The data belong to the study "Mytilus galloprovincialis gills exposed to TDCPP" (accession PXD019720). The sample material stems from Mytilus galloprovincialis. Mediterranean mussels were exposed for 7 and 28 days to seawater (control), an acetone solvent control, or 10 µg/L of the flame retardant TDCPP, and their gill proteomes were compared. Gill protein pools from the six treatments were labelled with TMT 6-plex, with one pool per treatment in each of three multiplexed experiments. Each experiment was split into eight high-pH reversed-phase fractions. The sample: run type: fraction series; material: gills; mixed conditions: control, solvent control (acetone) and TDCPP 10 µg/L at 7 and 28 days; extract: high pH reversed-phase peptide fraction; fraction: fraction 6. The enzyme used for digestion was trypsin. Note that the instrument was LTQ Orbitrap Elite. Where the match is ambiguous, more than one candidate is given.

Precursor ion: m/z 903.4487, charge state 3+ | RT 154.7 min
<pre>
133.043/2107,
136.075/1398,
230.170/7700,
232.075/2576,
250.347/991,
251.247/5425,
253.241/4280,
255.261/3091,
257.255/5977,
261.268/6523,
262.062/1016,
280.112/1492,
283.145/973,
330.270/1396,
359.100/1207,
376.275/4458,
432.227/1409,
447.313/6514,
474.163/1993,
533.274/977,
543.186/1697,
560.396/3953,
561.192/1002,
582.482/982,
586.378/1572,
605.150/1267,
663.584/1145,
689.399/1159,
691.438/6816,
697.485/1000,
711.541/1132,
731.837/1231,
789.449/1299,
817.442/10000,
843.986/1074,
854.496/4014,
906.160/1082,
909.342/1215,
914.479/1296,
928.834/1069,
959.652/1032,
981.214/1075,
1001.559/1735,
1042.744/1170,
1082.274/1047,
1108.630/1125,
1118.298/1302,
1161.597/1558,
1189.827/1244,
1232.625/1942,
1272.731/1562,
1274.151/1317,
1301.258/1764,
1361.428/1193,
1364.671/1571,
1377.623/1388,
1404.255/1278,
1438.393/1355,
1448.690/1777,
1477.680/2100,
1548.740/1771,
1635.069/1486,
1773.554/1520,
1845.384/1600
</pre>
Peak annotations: C(cam) immonium at 133.043; Y immonium at 136.075; whole tag at 230.170; b2 at 232.075; y1 at 376.275; y2 at 447.313; int(PSC(+57.02)E) at 474.163; y3 at 560.396; int(PSC(+57.02)ES) at 561.192; int(LDK(+229.16)) at 586.378; y4 at 691.438; a5 at 789.449; b5 at 817.442; y5 at 854.496; b6 at 914.479; y6 at 1001.559; y7 at 1161.597; y8 at 1232.625; b10 at 1377.623
Sequence: AC(+57.02)LDK(+229.16)PSC(+57.02)ESVAC(+57.02)FYMLAK(+229.16) (confident)
Modified residues: carbamidomethylation on C2, a TMT 6/10/11-plex tag on K5, carbamidomethylation on C8, carbamidomethylation on C13 and a TMT 6/10/11-plex tag on K19
Elemental formula: C112[13C]8H192N26[15N]2O34S4
Precursor mass error: -0.2 ppm
Bonds covered: 12 of 18
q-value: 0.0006
Protein match: Uncharacterized protein (MGAL_10B004155, A0A8B6H9Y8)